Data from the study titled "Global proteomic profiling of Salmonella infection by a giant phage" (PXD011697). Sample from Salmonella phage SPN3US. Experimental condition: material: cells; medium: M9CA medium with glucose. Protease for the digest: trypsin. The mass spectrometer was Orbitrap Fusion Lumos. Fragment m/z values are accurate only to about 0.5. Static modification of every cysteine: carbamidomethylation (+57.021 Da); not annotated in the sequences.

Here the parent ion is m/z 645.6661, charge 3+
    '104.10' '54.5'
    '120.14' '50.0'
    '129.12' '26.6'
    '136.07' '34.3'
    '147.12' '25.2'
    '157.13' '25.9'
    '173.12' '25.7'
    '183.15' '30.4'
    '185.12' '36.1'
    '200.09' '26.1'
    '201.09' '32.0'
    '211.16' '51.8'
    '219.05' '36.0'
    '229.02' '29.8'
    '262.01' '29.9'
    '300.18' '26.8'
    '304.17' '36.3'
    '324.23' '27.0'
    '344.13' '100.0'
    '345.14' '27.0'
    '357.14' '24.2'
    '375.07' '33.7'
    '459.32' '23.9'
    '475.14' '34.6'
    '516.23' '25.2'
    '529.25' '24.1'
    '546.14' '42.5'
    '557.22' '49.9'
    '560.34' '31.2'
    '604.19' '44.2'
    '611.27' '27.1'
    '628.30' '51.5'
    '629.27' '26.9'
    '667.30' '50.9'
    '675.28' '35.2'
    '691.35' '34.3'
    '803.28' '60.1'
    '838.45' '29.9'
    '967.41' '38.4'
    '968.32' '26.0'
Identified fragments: 147.12 y1 | 459.32 y4 | 560.34 y5 | 691.35 y6 | 838.45 y7 | 967.41 y8 | 211.16 b2 | 324.23 b3 | 667.30 b6 | 803.28 b14++ | 129.12 y1-H2O | 200.09 y2-H2O | 183.15 a2 | 104.10 Imm-M | 120.14 Imm-F | 968.32 y8 isotope
Assignment: (+26.02)-LAIPMDMAVEFMTQIAK
Match probability: 0.85
PTMs: an acetaldehyde adduct on the N-terminus
Monoisotopic mass: 1933.9715 Da
Matched intensity: 41%
Cleavages seen: 10 of 16
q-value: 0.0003
Precursor neutral mass: 1933.976 Da